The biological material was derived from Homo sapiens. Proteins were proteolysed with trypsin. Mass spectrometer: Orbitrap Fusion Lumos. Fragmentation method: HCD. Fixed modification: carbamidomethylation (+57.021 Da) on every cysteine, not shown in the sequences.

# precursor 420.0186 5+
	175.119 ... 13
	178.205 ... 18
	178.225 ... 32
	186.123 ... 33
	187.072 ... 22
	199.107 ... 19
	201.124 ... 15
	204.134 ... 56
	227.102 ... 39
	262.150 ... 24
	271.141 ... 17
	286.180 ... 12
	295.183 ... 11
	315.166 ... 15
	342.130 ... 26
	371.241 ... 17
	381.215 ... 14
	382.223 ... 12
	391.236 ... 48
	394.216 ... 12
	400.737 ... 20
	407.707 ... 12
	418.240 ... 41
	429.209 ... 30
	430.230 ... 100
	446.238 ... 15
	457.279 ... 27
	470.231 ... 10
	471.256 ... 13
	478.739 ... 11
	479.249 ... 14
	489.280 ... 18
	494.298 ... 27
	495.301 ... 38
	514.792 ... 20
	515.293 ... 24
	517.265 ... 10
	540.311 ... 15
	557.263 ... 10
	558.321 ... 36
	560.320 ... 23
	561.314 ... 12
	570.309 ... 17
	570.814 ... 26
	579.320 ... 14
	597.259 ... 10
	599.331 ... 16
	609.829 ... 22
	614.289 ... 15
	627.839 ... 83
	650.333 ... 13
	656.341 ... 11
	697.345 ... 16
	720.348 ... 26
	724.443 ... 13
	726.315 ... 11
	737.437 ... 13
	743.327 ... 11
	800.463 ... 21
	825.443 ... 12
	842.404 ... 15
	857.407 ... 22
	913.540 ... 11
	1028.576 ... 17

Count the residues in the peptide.
18 residues.

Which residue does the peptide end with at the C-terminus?
K = lysine.

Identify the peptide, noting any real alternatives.
VGKNEQGEPEDLK[GG]KPEGK (confidence 0.95)

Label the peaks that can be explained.
mz,ion
186.123,y2-18
204.134,y2
315.166,y3-18
342.130,internal-PED
400.737,y6^2
429.209,internal-GKNE
430.230,y4
457.279,y7^2
470.231,b9^2
471.256,internal-DLK[GG]
514.792,y8^2
515.293,y8^2+i
540.311,y5-18
558.321,y5
570.309,y9-18^2
579.320,y9^2
627.839,y10^2
656.341,b6
800.463,y6
842.404,b8
913.540,y7
1028.576,y8

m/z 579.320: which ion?
m/z: 579.320 | Ion: y9^2 | Description: the last 9 residues (EDLKKPEGK), charge 2+

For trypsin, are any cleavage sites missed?
1 left uncut: after K3.